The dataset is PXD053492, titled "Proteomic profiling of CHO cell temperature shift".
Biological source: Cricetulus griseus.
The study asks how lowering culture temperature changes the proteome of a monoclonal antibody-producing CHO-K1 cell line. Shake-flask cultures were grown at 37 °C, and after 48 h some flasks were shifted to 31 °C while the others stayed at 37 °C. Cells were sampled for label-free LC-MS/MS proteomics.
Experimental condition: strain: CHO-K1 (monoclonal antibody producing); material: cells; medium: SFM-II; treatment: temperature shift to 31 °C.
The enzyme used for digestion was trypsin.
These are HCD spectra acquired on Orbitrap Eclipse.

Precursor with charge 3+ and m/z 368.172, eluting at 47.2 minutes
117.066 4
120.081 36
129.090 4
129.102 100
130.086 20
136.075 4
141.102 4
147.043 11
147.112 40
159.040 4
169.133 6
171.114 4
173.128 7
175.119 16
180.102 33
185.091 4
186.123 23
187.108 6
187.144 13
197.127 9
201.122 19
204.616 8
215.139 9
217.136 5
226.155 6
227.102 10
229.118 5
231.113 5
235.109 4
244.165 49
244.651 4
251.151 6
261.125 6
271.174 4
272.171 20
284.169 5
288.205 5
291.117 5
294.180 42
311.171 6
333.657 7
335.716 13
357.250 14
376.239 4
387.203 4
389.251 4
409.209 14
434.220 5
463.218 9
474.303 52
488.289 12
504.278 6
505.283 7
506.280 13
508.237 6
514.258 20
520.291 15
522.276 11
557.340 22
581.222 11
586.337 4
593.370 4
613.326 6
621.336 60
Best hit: SSQYDLDFK, 0.98
PTMs: none | Molecular formula: C49H71N11O18 | Matched intensity: 31% | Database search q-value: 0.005 | Organism: Cricetulus griseus | Measured neutral mass: 1101.494 Da
Peaks accounted for:
  120.081 imm. F
  129.102 y1-H2O
  130.086 y1-NH3
  136.075 imm. Y
  147.112 y1
  294.180 y2
  409.209 y3
  504.278 y4-H2O
  508.237 y8++
  581.222 b5